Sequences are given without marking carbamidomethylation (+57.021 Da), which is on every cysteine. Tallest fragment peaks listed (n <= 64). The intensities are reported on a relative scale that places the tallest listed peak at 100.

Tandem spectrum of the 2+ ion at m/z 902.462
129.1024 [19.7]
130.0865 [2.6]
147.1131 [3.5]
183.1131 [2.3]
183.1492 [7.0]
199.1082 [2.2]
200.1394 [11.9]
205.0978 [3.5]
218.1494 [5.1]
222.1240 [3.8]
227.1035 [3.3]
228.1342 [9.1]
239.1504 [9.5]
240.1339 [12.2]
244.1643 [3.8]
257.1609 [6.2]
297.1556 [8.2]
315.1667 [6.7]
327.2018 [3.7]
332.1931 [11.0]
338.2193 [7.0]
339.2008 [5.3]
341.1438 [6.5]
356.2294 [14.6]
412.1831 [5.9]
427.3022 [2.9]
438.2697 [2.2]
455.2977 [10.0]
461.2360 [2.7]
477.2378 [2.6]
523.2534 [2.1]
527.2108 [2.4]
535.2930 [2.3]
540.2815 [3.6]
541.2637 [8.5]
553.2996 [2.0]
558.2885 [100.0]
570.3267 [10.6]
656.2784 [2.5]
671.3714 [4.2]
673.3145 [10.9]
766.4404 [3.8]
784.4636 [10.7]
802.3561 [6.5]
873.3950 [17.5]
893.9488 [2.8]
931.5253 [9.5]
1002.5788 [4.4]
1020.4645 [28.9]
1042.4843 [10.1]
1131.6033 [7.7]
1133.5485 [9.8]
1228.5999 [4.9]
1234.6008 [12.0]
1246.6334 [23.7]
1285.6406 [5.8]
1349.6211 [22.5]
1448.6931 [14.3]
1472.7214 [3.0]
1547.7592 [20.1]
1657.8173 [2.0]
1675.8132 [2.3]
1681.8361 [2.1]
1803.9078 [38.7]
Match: KQVVDTLFAEDPENAK - secure
Modified residues: none
Calculated monoisotopic mass: 1802.9050 Da
Explained intensity: 89%
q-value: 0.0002
Source protein: Cupin type-1 domain-containing protein (BJF96_g6168, A0A2J8DTG0)
Protein's organism: Verticillium dahliae
Observed mass: 1802.909 Da
Residues the ladder does not order: none
Peak annotations:
ion	m/z
y1-H2O+	129.1024
y1-NH3+	130.0865
y1+	147.1131
internal PE-CO	199.1082
y2-H2O+	200.1394
y2+	218.1494
internal PE	227.1035
internal QV	228.1342
b2-H2O+	239.1504
b2-NH3+	240.1339
b2+	257.1609
y3-NH3+	315.1667
internal QVV	327.2018
y3+	332.1931
b3-H2O+	338.2193
b3-NH3+	339.2008
internal PEN	341.1438
b3+	356.2294
internal PENA	412.1831
a4+	427.3022
b4-NH3+	438.2697
b4+	455.2977
y4+	461.2360
internal DTLF	477.2378
y5-H2O+	540.2815
y5-NH3+	541.2637
b5-NH3+	553.2996
y5+	558.2885
b5+	570.3267
b6+	671.3714
y6+	673.3145
b7-H2O+	766.4404
b7+	784.4636
y7+	802.3561
y8+	873.3950
p-NH3++	893.9488
b8+	931.5253
y9+	1020.4645
b10+	1131.6033
y10+	1133.5485
y11+	1234.6008
b11+	1246.6334
y12+	1349.6211
y13+	1448.6931
b13+	1472.7214
y14+	1547.7592
b15+	1657.8173
y15+	1675.8132
p+	1803.9078

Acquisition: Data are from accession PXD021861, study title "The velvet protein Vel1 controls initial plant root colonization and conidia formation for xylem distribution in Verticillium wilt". Source species: Verticillium dahliae JR2. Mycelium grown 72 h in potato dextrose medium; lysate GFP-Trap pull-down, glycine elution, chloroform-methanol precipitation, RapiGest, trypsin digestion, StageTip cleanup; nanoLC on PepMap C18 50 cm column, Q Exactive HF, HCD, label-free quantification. Recorded for this sample: strain: JR2; material: mycelium; medium: potato dextrose medium; time: 72 h growth; extract: GFP-Trap affinity pull-down. The digest was prepared with trypsin. Instrument | Q Exactive HF. Note that fragments of known charge are reported as if singly charged.